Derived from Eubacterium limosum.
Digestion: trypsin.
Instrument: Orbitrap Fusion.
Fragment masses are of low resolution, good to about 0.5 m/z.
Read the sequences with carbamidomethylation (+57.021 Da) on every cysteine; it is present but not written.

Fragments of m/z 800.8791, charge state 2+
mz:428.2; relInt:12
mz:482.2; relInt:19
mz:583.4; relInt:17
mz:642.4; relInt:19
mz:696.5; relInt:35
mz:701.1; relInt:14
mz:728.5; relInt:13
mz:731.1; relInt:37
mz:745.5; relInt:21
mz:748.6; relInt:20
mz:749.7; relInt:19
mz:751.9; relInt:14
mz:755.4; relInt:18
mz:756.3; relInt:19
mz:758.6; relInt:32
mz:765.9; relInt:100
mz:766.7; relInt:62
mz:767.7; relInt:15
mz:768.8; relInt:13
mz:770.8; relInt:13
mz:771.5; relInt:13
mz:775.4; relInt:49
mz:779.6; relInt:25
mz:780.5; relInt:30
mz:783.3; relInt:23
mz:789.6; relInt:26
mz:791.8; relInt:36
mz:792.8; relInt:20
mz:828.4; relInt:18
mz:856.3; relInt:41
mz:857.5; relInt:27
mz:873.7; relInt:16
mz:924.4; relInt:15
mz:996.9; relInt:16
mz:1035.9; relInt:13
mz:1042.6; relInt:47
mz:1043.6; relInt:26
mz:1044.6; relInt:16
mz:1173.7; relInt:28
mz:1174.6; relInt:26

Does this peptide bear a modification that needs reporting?
The answer is no.

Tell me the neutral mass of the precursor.
M = (m/z − 1.00728) × 2 = 1599.744 Da.

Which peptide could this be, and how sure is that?
VTNLMWTICGDYK [99%]

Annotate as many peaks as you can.
428.2 b4
482.2 y4
642.4 y5
701.1 y11 2+
728.5 b6-NH3
745.5 b6
755.4 y6
791.8 precursor-H2O 2+
856.3 y7
857.5 y7 M+1
1042.6 y8
1043.6 y8 M+1
1173.7 y9
1174.6 y9 M+1